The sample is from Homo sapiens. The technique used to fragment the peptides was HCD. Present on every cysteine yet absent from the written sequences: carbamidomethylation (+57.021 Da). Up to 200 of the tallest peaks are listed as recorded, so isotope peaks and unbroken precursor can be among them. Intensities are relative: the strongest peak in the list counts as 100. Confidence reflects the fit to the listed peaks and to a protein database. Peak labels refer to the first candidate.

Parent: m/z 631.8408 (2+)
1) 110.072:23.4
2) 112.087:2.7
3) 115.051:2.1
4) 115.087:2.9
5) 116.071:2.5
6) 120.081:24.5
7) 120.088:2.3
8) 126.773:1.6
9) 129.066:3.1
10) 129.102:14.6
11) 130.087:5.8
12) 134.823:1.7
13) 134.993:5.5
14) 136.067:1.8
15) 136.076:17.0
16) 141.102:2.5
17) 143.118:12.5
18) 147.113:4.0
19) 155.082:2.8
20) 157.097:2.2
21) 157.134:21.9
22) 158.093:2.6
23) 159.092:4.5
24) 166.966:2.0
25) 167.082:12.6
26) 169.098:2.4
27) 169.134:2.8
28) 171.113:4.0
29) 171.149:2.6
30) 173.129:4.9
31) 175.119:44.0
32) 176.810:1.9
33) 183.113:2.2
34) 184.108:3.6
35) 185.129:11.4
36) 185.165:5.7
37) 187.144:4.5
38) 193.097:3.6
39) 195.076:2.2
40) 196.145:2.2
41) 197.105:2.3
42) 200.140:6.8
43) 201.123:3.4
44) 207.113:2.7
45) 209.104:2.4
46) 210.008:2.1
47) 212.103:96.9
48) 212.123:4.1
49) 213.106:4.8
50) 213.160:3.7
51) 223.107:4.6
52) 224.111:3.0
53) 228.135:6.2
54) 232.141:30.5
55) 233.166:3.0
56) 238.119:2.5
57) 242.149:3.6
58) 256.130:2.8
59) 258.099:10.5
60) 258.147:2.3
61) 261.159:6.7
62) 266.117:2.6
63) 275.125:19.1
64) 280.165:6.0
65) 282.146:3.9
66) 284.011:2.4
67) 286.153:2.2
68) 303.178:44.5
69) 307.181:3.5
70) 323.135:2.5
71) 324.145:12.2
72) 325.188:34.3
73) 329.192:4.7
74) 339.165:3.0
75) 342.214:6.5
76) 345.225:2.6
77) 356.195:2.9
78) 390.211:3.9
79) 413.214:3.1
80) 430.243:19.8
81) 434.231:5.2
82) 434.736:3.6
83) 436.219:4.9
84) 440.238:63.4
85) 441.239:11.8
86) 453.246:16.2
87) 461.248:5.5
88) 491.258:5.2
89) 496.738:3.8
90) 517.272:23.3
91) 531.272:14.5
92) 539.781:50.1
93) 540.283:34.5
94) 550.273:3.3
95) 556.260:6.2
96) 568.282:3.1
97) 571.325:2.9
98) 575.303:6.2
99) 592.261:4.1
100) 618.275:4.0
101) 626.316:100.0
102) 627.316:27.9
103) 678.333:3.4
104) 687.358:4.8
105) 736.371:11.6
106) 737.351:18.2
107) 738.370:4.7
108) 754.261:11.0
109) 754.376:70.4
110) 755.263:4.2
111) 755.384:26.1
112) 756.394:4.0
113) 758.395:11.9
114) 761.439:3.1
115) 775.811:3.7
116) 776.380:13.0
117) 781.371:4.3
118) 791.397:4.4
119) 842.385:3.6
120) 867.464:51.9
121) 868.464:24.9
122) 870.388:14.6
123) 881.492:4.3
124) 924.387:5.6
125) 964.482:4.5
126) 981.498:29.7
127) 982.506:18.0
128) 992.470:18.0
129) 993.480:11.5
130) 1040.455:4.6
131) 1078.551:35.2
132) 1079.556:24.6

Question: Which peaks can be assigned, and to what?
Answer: 110.072 = immonium H; 112.087 = immonium R-NH3; 129.066 = internal AG; 141.102 = internal AP-CO; 157.134 = a2; 158.093 = y1-NH3; 159.092 = immonium W; 169.098 = internal AP; 175.119 = y1; 184.108 = internal PN-CO; 185.129 = b2; 200.140 = internal NL-CO; 209.104 = internal HA; 212.103 = internal PN; 213.106 = internal PN isotope; 228.135 = internal NL; 232.141 = y2; 242.149 = internal LQ; 286.153 = y3-NH3; 303.178 = y3; 324.145 = internal WH; 325.188 = internal PNL; 356.195 = internal NLQ; 434.231 = y7++; 434.736 = y7++ isotope; 440.238 = y4; 441.239 = y4 isotope; 453.246 = internal PNLQ; 491.258 = y8++; 531.272 = y9-NH3++; 539.781 = y9++; 540.283 = y9++ isotope; 575.303 = y10++; 626.316 = y5; 627.316 = y5 isotope; 737.351 = y6-NH3; 754.376 = y6; 755.384 = y6 isotope; 756.394 = y6 2nd isotope; 776.380 = internal PNLQWH; 867.464 = y7; 868.464 = y7 isotope; 964.482 = y8-NH3; 981.498 = y8; 982.506 = y8 isotope; 1078.551 = y9; 1079.556 = y9 isotope

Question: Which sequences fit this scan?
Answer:
- LAPNLQWHAGR [secure, 99%]

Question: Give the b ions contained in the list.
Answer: b2.

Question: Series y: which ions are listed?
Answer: y1, y2, y3, y4, y5, y6, y7, y8, y9 and y10.

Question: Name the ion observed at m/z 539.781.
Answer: At m/z 539.781: y9++, corresponding to the last 9 residues (PNLQWHAGR), charge 2+.

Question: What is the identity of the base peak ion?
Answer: m/z 626.316 is identified as y5, representing the last 5 residues (WHAGR), charge 1+.